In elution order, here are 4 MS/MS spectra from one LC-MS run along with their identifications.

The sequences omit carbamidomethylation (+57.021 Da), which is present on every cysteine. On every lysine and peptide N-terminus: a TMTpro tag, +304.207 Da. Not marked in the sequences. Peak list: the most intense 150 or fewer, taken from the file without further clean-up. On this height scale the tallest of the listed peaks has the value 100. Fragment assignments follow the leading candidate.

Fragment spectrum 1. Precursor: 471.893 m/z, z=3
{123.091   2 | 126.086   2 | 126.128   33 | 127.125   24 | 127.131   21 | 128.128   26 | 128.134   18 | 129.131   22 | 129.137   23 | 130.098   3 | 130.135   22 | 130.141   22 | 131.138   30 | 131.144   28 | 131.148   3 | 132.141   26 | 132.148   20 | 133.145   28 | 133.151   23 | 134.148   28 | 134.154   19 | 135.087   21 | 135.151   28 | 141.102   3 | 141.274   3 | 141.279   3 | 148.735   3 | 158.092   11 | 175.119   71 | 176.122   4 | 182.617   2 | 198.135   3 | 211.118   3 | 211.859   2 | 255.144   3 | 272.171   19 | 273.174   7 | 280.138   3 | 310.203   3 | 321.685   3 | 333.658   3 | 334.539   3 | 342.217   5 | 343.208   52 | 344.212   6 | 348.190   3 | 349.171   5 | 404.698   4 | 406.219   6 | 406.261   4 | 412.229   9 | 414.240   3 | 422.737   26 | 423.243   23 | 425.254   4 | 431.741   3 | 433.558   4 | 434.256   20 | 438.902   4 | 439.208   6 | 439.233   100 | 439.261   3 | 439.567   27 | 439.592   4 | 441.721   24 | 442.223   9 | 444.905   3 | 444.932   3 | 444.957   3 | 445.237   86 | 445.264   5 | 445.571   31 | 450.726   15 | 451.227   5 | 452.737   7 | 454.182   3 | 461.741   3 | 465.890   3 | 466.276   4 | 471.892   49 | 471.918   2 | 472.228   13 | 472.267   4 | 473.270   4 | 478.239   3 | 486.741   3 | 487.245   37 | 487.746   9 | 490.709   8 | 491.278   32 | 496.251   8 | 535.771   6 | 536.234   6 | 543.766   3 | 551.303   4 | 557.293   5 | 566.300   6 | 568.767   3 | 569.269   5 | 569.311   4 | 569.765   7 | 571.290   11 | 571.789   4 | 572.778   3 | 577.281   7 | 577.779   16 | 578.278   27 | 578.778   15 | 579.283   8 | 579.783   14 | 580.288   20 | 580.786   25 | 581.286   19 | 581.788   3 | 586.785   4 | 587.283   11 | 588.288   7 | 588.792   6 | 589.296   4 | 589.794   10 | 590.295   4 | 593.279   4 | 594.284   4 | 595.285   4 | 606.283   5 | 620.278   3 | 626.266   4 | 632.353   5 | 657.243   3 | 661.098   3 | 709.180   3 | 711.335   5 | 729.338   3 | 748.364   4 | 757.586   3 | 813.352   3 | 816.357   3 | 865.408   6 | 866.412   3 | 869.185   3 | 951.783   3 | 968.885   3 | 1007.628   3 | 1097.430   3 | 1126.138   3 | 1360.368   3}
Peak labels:
| m/z | ion |
|---|---|
| 439.233 | p-H3PO4^3 |
| 175.119 | y1 |
| 343.208 | y3 |
| 471.892 | p^3 |
| 487.245 | b6-H3PO4^2 |
| 126.128 | reporter |
| 491.278 | b2 |
| 131.138 | reporter |
| 131.144 | reporter |
| 135.151 | reporter |
| 133.145 | reporter |
| 134.148 | reporter |
| 439.567 | p-H3PO4^3 M+1 |
| 128.128 | reporter |
| 132.141 | reporter |
| 441.721 | y8-H3PO4^2 |
| 127.125 | reporter |
| 129.137 | reporter |
| 133.151 | reporter |
| 130.141 | reporter |
| 130.135 | reporter |
| 129.131 | reporter |
| 127.131 | reporter |
| 132.148 | reporter |
| 434.256 | b1 |
| 134.154 | reporter |
| 128.134 | reporter |
| 472.228 | p^3 M+1 |
| 158.092 | y1-NH3 |
| 571.290 | b8-H3PO4^2 |
| 487.746 | b6-H3PO4^2 M+1 |
| 412.229 | y4-H3PO4 |
| 442.223 | y8-H3PO4^2 M+1 |
| 490.709 | y8^2 |
| 452.737 | b5^2 |
| 344.212 | y3 M+1 |
| 535.771 | b7-H3PO4^2 |
| 536.234 | b6^2 |
| 748.364 | b4 |
| 176.122 | y1 M+1 |
| 571.789 | b8-H3PO4^2 M+1 |
| 406.261 | a1 |
| 465.890 | p-H2O^3 |
| 620.278 | b8^2 |
| 333.658 | y5^2 |
| 131.148 | reporter |
ID: EGPCRS[+79.9663]PAR
Certainty: 0.99

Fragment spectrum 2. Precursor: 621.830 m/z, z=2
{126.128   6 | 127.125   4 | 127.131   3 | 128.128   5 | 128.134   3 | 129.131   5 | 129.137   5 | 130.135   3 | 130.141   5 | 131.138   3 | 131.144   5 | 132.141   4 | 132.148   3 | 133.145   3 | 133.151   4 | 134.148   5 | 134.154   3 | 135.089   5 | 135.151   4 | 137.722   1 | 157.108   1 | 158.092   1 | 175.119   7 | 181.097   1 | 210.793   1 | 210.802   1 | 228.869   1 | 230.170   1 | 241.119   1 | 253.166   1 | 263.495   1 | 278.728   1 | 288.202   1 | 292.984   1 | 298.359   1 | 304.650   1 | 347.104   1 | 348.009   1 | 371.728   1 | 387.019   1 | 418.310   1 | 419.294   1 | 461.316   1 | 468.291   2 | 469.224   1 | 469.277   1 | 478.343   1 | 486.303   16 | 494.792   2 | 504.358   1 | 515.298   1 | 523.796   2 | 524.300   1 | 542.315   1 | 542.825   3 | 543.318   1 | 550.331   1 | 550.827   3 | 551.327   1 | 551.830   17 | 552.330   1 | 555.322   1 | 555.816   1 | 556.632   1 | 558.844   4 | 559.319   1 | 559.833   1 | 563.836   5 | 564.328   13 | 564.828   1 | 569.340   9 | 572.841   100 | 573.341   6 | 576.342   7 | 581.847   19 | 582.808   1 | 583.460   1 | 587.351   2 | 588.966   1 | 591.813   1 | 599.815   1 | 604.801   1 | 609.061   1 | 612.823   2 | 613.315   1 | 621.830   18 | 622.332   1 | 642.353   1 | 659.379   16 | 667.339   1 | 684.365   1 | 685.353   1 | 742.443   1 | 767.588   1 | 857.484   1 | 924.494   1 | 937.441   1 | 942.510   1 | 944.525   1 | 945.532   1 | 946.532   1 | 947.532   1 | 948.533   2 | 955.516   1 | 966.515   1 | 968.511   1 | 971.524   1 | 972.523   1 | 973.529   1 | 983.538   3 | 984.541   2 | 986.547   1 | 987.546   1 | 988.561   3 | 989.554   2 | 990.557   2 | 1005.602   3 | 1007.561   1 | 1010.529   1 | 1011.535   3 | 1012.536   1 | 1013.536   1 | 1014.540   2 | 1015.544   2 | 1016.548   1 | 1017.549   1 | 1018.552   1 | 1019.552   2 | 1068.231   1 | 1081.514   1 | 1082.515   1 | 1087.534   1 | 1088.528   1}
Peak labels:
| m/z | ion |
|---|---|
| 572.841 | p-H3PO4^2 |
| 621.830 | p^2 |
| 659.379 | b3-H3PO4 |
| 486.303 | y4 |
| 569.340 | y5-H3PO4 |
| 576.342 | b2 |
| 175.119 | y1 |
| 126.128 | reporter |
| 573.341 | p-H3PO4^2 M+1 |
| 128.128 | reporter |
| 130.141 | reporter |
| 131.144 | reporter |
| 134.148 | reporter |
| 129.137 | reporter |
| 129.131 | reporter |
| 127.125 | reporter |
| 133.151 | reporter |
| 135.151 | reporter |
| 132.141 | reporter |
| 131.138 | reporter |
| 130.135 | reporter |
| 132.148 | reporter |
| 133.145 | reporter |
| 128.134 | reporter |
| 127.131 | reporter |
| 134.154 | reporter |
| 468.291 | y4-H2O |
| 612.823 | p-H2O^2 |
| 684.365 | y6-H3PO4 |
| 288.202 | y2 |
| 157.108 | y1-H2O |
| 469.277 | y4-NH3 |
| 461.316 | b1 |
| 613.315 | p-NH3^2 |
| 559.319 | b2-NH3 |
| 158.092 | y1-NH3 |
| 857.484 | b5-H3PO4 |
| 937.441 | b5-H2O |
| 622.332 | p^2 M+1 |
| 469.224 | b5-H2O^2 |
ID: RDT[+79.9663]PTLR
Certainty: 0.98

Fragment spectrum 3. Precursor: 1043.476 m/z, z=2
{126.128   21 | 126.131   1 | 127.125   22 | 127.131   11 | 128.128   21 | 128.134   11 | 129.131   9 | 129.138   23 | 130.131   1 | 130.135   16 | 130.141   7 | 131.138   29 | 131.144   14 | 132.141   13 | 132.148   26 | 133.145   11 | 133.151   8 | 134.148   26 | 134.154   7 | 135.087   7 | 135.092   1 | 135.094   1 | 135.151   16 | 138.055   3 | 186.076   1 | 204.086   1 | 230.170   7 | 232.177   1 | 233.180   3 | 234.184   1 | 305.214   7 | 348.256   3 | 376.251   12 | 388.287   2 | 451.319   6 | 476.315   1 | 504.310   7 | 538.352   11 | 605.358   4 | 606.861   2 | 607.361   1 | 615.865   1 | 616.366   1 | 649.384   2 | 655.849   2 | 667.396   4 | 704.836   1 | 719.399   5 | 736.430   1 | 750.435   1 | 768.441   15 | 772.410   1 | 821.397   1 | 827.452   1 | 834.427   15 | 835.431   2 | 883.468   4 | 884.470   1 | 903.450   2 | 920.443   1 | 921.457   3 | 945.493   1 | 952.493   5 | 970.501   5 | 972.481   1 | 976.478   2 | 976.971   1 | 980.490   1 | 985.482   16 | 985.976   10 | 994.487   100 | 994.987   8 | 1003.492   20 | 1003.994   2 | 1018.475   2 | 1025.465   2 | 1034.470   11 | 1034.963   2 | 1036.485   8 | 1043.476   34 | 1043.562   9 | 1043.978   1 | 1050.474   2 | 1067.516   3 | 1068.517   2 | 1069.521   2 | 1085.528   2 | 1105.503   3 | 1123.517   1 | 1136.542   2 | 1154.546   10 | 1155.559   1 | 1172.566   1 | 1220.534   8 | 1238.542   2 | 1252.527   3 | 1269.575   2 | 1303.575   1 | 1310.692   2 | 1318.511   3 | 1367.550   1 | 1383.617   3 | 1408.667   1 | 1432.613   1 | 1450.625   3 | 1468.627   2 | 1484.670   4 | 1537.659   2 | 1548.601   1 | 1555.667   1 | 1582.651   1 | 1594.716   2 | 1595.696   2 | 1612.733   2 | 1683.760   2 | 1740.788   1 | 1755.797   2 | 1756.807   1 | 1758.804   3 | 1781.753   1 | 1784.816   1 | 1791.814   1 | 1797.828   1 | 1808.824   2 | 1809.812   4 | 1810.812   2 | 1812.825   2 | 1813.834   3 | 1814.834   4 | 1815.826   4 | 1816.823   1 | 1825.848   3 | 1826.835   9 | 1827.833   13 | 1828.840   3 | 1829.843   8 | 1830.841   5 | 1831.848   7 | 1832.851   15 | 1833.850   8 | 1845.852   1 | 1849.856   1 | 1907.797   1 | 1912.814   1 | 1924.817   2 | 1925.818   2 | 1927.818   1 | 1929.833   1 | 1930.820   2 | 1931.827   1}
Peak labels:
| m/z | ion |
|---|---|
| 994.487 | p-H3PO4^2 |
| 1043.476 | p^2 |
| 131.138 | reporter |
| 132.148 | reporter |
| 134.148 | reporter |
| 129.138 | reporter |
| 127.125 | reporter |
| 128.128 | reporter |
| 126.128 | reporter |
| 135.151 | reporter |
| 130.135 | reporter |
| 834.427 | b5 |
| 768.441 | y4 |
| 131.144 | reporter |
| 132.141 | reporter |
| 376.251 | b1 |
| 127.131 | reporter |
| 128.134 | reporter |
| 1034.470 | p-H2O^2 |
| 133.145 | reporter |
| 538.352 | y2 |
| 1154.546 | y8-H3PO4 |
| 129.131 | reporter |
| 994.987 | p-H3PO4^2 M+1 |
| 1036.485 | b7 |
| 1220.534 | b9-H3PO4 |
| 133.151 | reporter |
| 130.141 | reporter |
| 134.154 | reporter |
| 504.310 | b2 |
| 305.214 | whole tag |
| 451.319 | y1 |
| 952.493 | y6-H3PO4 |
| 719.399 | b4 |
| 605.358 | b3 |
| 1484.670 | y11-H3PO4 |
| 883.468 | y5 |
| 667.396 | y3 |
| 348.256 | a1 |
| 921.457 | b6 |
| 1450.625 | b11-H3PO4 |
| 1105.503 | b8-H3PO4 |
| 1252.527 | y8 |
| 1383.617 | y10-H3PO4 |
| 1067.516 | y7-H3PO4 |
| 1318.511 | b9 |
| 1050.474 | y6 |
| 1068.517 | y7-H3PO4 M+1 |
| 1269.575 | y9-H3PO4 |
| 1034.963 | p-H2O^2 M+1 |
| 1612.733 | y12-H3PO4 |
| 1018.475 | b7-H2O |
| 1537.659 | b12-H3PO4 |
| 835.431 | b5 M+1 |
| 1069.521 | y7-H3PO4 M+2 |
| 903.450 | b6-H2O |
| 649.384 | y3-H2O |
| 1367.550 | y9 |
| 884.470 | y5 M+1 |
| 1155.559 | y8-H3PO4 M+1 |
| 1582.651 | y11 |
| 126.131 | reporter |
| 1043.978 | p^2 M+1 |
| 750.435 | y4-H2O |
| 1548.601 | b11 |
| 130.131 | reporter |
| 476.315 | a2 |
ID: AQTNDSDS[+79.9663]DTESK
Certainty: 0.98

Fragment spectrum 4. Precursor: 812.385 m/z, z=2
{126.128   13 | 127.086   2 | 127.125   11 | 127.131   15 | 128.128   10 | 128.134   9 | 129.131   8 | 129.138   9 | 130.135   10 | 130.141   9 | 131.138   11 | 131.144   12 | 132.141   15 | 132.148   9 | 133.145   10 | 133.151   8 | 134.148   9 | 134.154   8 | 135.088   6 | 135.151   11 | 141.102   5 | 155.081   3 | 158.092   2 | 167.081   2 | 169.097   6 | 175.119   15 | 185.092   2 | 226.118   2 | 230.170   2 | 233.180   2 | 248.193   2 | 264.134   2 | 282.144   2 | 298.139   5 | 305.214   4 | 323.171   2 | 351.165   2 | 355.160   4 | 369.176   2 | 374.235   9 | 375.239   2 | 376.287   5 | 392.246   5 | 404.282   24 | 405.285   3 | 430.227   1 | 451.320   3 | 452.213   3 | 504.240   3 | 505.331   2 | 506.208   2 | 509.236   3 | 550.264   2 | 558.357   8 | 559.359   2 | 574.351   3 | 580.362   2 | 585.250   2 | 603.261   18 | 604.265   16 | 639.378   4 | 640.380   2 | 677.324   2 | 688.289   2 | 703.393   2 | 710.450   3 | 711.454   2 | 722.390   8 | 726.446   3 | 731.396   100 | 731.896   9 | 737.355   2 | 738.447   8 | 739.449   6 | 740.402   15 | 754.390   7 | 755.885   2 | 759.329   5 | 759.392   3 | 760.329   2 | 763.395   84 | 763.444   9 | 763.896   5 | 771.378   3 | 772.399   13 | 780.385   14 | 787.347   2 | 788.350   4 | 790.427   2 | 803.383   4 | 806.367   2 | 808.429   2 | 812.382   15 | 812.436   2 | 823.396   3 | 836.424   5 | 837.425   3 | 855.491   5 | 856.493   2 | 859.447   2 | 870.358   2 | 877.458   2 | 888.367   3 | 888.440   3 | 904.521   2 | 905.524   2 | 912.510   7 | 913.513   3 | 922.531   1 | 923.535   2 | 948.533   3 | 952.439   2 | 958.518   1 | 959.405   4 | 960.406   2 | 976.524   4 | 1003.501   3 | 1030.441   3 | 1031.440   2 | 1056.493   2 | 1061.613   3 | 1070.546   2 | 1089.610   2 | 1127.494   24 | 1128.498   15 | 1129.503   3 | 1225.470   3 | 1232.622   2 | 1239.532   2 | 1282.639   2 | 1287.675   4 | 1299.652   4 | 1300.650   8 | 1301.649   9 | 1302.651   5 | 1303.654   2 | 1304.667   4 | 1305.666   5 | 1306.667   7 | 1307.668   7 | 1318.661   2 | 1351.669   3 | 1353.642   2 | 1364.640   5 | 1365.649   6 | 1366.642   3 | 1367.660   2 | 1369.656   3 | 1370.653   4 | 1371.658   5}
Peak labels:
| m/z | ion |
|---|---|
| 763.395 | p-H3PO4^2 |
| 175.119 | y1 |
| 127.131 | reporter |
| 812.382 | p^2 |
| 132.141 | reporter |
| 780.385 | p-CH4SO^2 |
| 126.128 | reporter |
| 131.144 | reporter |
| 127.125 | reporter |
| 135.151 | reporter |
| 131.138 | reporter |
| 130.135 | reporter |
| 128.128 | reporter |
| 133.145 | reporter |
| 132.148 | reporter |
| 134.148 | reporter |
| 128.134 | reporter |
| 130.141 | reporter |
| 129.138 | reporter |
| 129.131 | reporter |
| 133.151 | reporter |
| 134.154 | reporter |
| 763.896 | p-H3PO4^2 M+1 |
| 392.246 | b1 |
| 976.524 | b7-H3PO4 |
| 305.214 | whole tag |
| 803.383 | p-H2O^2 |
| 888.440 | y8-CH4SO |
| 574.351 | b3-H3PO4 |
| 823.396 | y7 |
| 1351.669 | b10-H3PO4 |
| 877.458 | b6-H3PO4 |
| 1089.610 | b8-H3PO4 |
| 158.092 | y1-NH3 |
| 703.393 | b4-H3PO4 |
| 952.439 | y8 |
| 806.367 | y7-NH3 |
| 790.427 | b5-H3PO4 |
| 505.331 | b2 |
| 550.264 | y4 |
| 1056.493 | b7-H2O |
ID: SLS[+79.9663]ESSVIM[+15.9949]DR
Certainty: 0.98

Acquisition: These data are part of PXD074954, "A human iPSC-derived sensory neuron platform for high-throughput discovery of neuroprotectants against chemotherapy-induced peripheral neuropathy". organism=Homo sapiens. The sample: run type: fraction series; extract: Fe-NTA phosphopeptide enrichment; fraction: 19. Proteins were subjected to digestion with trypsin. Acquisition: HCD on Orbitrap Ascend.